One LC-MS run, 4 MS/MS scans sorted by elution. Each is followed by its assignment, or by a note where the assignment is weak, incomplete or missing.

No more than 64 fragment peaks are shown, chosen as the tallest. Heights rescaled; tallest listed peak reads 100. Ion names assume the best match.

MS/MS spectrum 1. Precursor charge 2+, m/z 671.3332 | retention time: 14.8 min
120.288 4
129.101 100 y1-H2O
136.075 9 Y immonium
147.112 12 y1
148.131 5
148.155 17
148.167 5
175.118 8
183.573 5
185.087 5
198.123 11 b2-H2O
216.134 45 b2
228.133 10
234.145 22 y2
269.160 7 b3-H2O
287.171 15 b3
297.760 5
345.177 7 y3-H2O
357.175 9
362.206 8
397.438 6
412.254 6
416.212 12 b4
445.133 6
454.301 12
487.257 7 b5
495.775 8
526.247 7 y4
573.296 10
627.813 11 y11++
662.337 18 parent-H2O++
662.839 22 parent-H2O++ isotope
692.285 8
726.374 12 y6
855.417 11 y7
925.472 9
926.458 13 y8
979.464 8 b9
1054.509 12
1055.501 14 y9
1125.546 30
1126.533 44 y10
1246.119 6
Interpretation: SKAEAESLYQ(deam)SK [very likely]
Monoisotopic mass: 1340.6460 Da
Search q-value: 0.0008
Neutral mass: 1340.652 Da
Order taken from the database: S7-L8

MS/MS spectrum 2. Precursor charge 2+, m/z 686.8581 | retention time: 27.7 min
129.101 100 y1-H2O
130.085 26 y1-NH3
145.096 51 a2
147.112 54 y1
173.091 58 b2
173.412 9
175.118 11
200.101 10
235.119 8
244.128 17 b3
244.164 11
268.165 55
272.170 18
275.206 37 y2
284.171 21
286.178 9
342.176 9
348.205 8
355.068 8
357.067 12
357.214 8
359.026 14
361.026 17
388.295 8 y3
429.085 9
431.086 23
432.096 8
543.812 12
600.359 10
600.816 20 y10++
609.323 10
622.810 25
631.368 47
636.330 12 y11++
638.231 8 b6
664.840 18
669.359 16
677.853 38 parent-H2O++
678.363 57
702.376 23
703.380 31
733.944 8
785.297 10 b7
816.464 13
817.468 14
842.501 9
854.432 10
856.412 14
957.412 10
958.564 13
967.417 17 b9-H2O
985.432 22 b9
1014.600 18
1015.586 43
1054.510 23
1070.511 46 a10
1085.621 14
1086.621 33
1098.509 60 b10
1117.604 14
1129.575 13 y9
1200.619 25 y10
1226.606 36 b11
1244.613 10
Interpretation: TAAENEFVTLKK and a sodium ion in place of a proton (+21.982 Da), position not fixed by the fragments [very likely]
Neutral mass: 1371.702 Da

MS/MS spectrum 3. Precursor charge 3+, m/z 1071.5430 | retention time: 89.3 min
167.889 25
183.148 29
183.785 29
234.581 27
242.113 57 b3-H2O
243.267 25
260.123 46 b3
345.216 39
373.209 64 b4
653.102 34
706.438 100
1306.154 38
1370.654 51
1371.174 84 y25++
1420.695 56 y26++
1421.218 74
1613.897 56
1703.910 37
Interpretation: TTGIVLDSGDGVTHNVPIYEGYALPHAIM(ox)R [toss-up]
Neutral mass: 3211.607 Da

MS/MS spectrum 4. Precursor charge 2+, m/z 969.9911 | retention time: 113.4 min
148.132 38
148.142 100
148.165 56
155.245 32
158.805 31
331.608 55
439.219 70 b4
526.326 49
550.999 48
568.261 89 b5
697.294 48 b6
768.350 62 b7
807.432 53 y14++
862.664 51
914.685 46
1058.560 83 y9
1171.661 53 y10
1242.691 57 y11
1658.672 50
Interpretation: LN(-nh3)DLEEALQQAKEDLAR [toss-up]
Neutral mass: 1937.968 Da

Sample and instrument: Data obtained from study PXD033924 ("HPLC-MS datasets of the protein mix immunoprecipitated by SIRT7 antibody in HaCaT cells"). Origin (species): Homo sapiens. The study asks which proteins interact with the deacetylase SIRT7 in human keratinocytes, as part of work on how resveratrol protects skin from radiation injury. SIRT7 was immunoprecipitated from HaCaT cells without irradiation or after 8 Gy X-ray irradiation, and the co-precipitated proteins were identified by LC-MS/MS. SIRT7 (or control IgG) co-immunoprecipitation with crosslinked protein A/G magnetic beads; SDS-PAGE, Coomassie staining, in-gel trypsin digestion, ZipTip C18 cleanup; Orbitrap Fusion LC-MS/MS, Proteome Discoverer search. Recorded for this sample: strain: HaCaT; material: keratinocyte cell lysate; medium: DMEM with 10% fetal bovine serum. Enzymatic digestion was performed using trypsin. Fragmentation: HCD; instrument: Orbitrap Fusion.